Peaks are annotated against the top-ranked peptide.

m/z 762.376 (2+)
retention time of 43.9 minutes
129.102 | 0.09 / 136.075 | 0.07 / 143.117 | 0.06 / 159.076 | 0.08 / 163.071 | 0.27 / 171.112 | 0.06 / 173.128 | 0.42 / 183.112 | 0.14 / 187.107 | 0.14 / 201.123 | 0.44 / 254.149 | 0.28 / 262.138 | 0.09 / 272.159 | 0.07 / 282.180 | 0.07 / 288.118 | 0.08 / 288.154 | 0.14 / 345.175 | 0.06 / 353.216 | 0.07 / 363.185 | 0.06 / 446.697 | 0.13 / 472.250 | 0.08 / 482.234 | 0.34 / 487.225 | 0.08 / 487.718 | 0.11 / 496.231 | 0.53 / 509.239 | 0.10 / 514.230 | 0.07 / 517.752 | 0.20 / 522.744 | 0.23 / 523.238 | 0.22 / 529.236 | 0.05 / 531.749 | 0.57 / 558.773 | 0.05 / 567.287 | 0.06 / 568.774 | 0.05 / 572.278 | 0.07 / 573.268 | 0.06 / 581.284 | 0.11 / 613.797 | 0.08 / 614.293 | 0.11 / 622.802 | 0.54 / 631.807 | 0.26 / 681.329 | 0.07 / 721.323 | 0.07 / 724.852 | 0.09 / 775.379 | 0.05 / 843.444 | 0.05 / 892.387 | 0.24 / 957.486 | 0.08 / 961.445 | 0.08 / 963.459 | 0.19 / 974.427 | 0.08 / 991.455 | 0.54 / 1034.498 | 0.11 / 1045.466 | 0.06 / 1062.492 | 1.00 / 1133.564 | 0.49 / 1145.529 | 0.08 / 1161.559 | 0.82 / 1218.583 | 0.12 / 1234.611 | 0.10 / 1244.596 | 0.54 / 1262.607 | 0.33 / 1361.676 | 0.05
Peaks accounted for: y2 = 163.071, y3 = 262.138, y4 = 363.185, b2 = 159.076, b3 = 288.118, b6 = 721.323, b8 = 892.387, b8^2 = 446.697, b9 = 991.455, b9^2 = 496.231, b10 = 1062.492, b10^2 = 531.749, b11 = 1161.559, b11^2 = 581.284, b12 = 1262.607, b12^2 = 631.807, b13 = 1361.676, b14^2 = 724.852, y4-H2O = 345.175, b9-NH3 = 974.427, b9-H2O^2 = 487.225, b9-NH3^2 = 487.718, b10-NH3 = 1045.466, b10-H2O^2 = 522.744, b10-NH3^2 = 523.238, b11-H2O^2 = 572.278, b12-H2O = 1244.596, b12-H2O^2 = 622.802, a9 = 963.459, a10 = 1034.498, a11 = 1133.564, a12 = 1234.611, internal VA-CO = 143.117, internal VA = 171.112, internal VT-CO = 173.128, internal VT-H2O = 183.112, internal VS = 187.107, internal VT = 201.123, internal AVT-H2O = 254.149, internal AVT = 272.159, internal TVS = 288.154, imm Y = 136.075
Suggested sequence: TGENYRGNVAVTVSG
Confidence: 99%
Modifications: none
Matched intensity: 83%
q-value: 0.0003

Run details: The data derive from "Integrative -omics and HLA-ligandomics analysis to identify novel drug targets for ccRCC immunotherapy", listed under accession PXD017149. organism=Homo sapiens. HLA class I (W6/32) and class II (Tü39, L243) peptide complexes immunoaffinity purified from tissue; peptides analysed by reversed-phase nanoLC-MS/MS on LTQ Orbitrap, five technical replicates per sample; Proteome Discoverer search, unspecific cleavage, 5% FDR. Recorded for this sample: material: tumor tissue; clinical group: clear cell renal cell carcinoma; extract: HLA class II peptides (Tü39 and L243 immunoprecipitation). The analysis was done without digesting the sample with a protease. Spectra were recorded on LTQ Orbitrap using HCD fragmentation.